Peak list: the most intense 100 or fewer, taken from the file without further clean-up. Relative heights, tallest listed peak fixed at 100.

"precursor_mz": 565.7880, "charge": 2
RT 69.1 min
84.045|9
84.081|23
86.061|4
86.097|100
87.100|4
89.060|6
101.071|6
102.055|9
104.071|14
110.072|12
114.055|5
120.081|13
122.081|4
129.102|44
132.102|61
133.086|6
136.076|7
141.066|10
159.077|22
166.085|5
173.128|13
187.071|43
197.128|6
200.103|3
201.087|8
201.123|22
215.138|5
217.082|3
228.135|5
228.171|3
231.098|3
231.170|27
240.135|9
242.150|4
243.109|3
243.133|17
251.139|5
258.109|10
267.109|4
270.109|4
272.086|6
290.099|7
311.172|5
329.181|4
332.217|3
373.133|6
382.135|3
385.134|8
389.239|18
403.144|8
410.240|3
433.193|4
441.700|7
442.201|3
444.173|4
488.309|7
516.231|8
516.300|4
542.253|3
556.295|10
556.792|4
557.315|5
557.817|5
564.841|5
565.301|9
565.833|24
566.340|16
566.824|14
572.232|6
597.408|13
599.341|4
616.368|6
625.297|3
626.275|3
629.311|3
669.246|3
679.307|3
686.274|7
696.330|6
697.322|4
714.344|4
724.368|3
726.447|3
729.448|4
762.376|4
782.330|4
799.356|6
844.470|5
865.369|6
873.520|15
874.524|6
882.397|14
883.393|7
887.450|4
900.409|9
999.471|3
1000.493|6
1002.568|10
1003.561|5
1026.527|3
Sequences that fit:
1. GEADAQNITVL [99%]
Elemental formula: C47H79N13O19
Precursor mass error: -0.1 ppm
Share of listed intensity explained: 39%
Backbone bonds with an ion: 9 of 10
Protein: Probable E3 ubiquitin-protein ligase HERC1 (HERC1, Q15751)
Protein's organism: Homo sapiens
Observed mass: 1129.561 Da
Labelled peaks:
L/I immonium: 86.097
y1: 132.102
b2: 187.071
y2: 231.170
a2: 159.077
b9-H2O: 882.397
b3: 258.109
E immonium: 102.055
b9: 900.409
E-H2O immonium: 84.045
b7: 686.274
b9-H2O isotope: 883.393
b6: 572.232
b8: 799.356
b4: 373.133
Q immonium: 101.071
internal NIT-H2O: 311.172
L/I immonium isotope: 87.100
b5: 444.173
b8-NH3: 782.330
internal NIT: 329.181
b10: 999.471
y3: 332.217
b7-NH3: 669.246

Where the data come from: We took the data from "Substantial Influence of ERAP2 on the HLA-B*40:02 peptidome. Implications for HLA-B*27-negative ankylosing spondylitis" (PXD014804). This one is from Homo sapiens. Recorded for this sample: strain: HMy2.C1R transfected with HLA-B*40:02; material: B lymphoblastoid cells; extract: HLA class I-bound peptides (W6/32 immunoaffinity, acid elution). No enzymatic digestion preceded the measurement of these peptides. Fragmentation: HCD; instrument: Q Exactive.